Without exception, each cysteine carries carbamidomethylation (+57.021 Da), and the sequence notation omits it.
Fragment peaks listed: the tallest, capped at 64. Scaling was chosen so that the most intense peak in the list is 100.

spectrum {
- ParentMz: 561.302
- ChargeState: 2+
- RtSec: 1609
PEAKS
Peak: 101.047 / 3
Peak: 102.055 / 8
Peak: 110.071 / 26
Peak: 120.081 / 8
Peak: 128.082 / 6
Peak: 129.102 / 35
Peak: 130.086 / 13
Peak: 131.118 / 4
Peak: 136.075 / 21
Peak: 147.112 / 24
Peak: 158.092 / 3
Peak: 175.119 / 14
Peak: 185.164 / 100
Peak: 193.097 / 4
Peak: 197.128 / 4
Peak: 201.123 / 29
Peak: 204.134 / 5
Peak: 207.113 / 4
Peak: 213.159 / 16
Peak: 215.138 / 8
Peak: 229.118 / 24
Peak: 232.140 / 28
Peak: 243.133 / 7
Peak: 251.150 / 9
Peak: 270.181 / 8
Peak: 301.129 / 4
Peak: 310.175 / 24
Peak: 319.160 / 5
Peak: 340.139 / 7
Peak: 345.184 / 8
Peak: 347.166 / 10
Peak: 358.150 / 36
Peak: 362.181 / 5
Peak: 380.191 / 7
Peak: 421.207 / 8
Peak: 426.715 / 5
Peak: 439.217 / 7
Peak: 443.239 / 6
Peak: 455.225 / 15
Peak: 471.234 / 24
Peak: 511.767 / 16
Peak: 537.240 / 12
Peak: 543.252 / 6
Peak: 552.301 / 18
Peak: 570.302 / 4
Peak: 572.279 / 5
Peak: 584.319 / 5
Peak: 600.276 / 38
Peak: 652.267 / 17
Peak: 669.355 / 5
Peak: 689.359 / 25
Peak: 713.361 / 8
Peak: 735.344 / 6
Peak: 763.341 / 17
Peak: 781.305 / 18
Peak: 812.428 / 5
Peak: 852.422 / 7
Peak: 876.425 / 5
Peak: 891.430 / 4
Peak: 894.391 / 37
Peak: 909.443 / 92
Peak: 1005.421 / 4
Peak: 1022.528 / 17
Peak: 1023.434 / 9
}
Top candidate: VIGYHLEYK (almost certain, 99%)
Bond coverage: 8 of 8
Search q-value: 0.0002
Protein match: Titin (TTN, Q8WZ42)
Species: Homo sapiens
Matched peaks:
102.055 → imm E
110.071 → imm H
129.102 → y1-H2O
130.086 → y1-NH3
136.075 → imm Y
147.112 → y1
185.164 → a2
213.159 → b2
215.138 → int LE-CO
243.133 → int LE
251.150 → int HL
270.181 → b3
301.129 → int YH
310.175 → y2
345.184 → y5++
358.150 → int GYH
362.181 → int HLE-H2O
380.191 → int HLE
421.207 → y3-H2O
426.715 → y6++
439.217 → y3
455.225 → y7++
471.234 → int IGYH
511.767 → y8++
543.252 → int YHLE
552.301 → y4
570.302 → b5
689.359 → y5
812.428 → b7
852.422 → y6
891.430 → y7-H2O
909.443 → y7
1022.528 → y8

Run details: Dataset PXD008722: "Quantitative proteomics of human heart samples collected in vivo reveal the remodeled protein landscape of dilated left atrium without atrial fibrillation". The origin of the sample is Homo sapiens. Experimental condition: material: right atrium biopsy; clinical group: mitral valve regurgitation; fraction: 11. Digestion protease: trypsin. Run on Q Exactive, fragmented with HCD.